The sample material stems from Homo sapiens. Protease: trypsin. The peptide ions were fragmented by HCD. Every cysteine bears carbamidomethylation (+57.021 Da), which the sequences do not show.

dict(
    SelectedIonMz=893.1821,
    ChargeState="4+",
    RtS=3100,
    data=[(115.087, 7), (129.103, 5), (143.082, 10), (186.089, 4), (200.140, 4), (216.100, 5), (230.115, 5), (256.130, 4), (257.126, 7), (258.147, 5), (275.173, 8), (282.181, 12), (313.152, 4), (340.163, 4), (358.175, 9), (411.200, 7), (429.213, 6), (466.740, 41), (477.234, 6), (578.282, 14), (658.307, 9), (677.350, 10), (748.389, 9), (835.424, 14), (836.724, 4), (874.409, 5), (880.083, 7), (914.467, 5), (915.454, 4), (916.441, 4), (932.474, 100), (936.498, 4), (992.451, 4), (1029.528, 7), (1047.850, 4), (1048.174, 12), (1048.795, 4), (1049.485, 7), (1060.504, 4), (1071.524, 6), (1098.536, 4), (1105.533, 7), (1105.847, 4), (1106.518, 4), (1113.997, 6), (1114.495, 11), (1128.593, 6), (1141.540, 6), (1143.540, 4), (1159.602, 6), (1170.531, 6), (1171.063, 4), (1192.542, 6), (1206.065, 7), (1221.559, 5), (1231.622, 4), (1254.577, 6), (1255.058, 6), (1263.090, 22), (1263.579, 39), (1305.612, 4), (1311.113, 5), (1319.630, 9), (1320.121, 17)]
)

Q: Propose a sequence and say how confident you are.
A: AANTATEEKLVCSGENDNHGQIANLPSAVTSDQK
How sure: 0.99

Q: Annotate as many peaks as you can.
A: a2 = 115.087, y1-H2O = 129.103, b2 = 143.082, int(AN) = 186.089, int(NT) = 216.100, y4-H2O++ = 230.115, int(PSA) = 256.130, b3 = 257.126, y2-NH3 = 258.147, y2 = 275.173, b4-H2O = 340.163, b4 = 358.175, b5-H2O = 411.200, b5 = 429.213, y9++ = 466.740, y4 = 477.234, y5 = 578.282, y6 = 677.350, y7 = 748.389, y8 = 835.424, b25+++ = 880.083, y9-H2O = 914.467, y9-NH3 = 915.454, b9 = 916.441, y9 = 932.474, b10 = 1029.528, y20-H2O++ = 1060.504, y30+++ = 1071.524, b21++ = 1113.997, b21++ isotope = 1114.495, b11 = 1128.593, y22++ = 1141.540, y11 = 1159.602, b22++ = 1170.531, b23++ = 1206.065, y23++ = 1221.559, b24++ = 1263.090, b25-NH3++ = 1311.113, b25++ = 1319.630, b25++ isotope = 1320.121

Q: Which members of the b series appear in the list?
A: b2, b3, b4, b5, b9, b10, b11, b21, b22, b23, b24 and b25.

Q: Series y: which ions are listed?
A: y2, y4, y5, y6, y7, y8, y9, y11, y22, y23 and y30.

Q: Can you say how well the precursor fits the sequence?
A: Using the theoretical m/z of 893.1748, one obtains an error of +8.2 ppm.

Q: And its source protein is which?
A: Protein ELYS (AHCTF1, Q8WYP5), residues 1617 to 1650.